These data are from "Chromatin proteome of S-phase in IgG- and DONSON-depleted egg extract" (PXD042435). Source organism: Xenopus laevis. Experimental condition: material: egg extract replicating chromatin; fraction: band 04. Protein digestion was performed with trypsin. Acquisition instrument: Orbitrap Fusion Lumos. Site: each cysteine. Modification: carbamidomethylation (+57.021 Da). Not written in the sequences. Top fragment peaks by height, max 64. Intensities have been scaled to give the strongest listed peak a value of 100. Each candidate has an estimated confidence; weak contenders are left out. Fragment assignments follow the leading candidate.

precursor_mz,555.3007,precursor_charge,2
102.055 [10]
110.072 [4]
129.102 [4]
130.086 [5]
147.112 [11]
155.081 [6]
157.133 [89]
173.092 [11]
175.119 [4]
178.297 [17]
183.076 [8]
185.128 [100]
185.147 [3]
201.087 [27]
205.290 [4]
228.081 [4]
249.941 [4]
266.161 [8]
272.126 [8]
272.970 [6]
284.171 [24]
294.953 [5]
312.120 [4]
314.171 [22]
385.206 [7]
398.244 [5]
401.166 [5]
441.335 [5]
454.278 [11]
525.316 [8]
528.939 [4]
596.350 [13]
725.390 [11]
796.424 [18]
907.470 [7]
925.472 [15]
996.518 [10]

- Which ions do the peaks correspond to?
  102.055 -> imm E | 110.072 -> imm H | 129.102 -> y1-18 | 130.086 -> y1-17 | 147.112 -> y1 | 157.133 -> a2 | 173.092 -> int. AE-28 | 183.076 -> int. AE-18 | 185.128 -> b2 | 201.087 -> int. AE | 266.161 -> y2-18 | 272.126 -> int. AEA | 284.171 -> y2 | 314.171 -> b3 | 385.206 -> b4 | 401.166 -> int. AEAE | 454.278 -> y4 | 525.316 -> y5 | 596.350 -> y6 | 725.390 -> y7 | 796.424 -> y8 | 907.470 -> y9-18 | 925.472 -> y9 | 996.518 -> y10

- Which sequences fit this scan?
  1) LAEAEAAGLHK (confidence 0.99)

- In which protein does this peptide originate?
  DNA topoisomerase 2 (top2a.L, Q6INT0), residues 975 to 985 (not unique: other genes encoding it, 1).

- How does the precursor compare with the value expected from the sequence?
  Error in ppm: -0.7 (calculated m/z 555.3011).